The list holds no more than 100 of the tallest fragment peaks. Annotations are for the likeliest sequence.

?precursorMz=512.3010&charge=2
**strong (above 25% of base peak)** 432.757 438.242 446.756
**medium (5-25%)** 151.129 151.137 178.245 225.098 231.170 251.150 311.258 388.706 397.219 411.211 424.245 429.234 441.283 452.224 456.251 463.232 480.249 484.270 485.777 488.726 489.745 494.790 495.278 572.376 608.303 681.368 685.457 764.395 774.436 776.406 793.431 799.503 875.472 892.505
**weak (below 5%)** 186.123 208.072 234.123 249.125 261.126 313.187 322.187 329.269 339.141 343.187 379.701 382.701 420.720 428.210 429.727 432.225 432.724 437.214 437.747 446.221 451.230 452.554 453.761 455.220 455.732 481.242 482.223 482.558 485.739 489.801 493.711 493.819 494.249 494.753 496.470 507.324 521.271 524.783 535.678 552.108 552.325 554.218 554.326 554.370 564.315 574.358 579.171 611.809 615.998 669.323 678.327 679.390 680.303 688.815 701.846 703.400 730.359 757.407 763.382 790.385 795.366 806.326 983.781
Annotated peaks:
* 231.170 = y2 +VL
* 572.376 = y5 +KNV
* 685.457 = y6 +I
* 799.503 = y7 +N
* 225.098 = b2 +SH
* 339.141 = b3 +N
* 452.224 = b4 +I
* 793.431 = b7 +KNV
* 397.219 = b7(2+)
* 892.505 = b8 +V
* 446.756 = b8(2+)
* 776.406 = b7-NH3
* 388.706 = b7-NH3(2+)
* 875.472 = b8-NH3
* 437.747 = b8-H2O(2+)
* 438.242 = b8-NH3(2+)
* 313.187 = internal NVV
* 441.283 = internal KNVV
Likeliest peptide: SHNIKNVVL (confidence 0.99)
Elemental formula: C45H78N14O13
Precursor mass error: +0.2 ppm
Share of listed intensity explained: 41%
Backbone bonds with an ion: 5 of 8
Protein match: Ubiquitin carboxyl-terminal hydrolase 37 (USP37, Q86T82)
Protein positions: 54-62
Species: Homo sapiens
Order not fixed by the main ion series: S1-H2, K5-V7

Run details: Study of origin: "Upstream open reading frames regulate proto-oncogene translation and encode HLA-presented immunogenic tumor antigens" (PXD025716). The sample was prepared from Homo sapiens. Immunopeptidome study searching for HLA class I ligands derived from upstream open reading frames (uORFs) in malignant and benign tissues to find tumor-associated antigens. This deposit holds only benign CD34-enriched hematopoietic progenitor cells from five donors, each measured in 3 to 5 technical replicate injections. The sample: material: CD34-enriched hematopoietic progenitor cells from mobilized blood; clinical group: benign (no hematological malignancy); extract: HLA class I peptides (W6/32 immunoaffinity); method: nano-LC-MS/MS, Orbitrap Fusion Lumos, CID, positive. There was no protease digestion in this experiment. Acquired with CID fragmentation.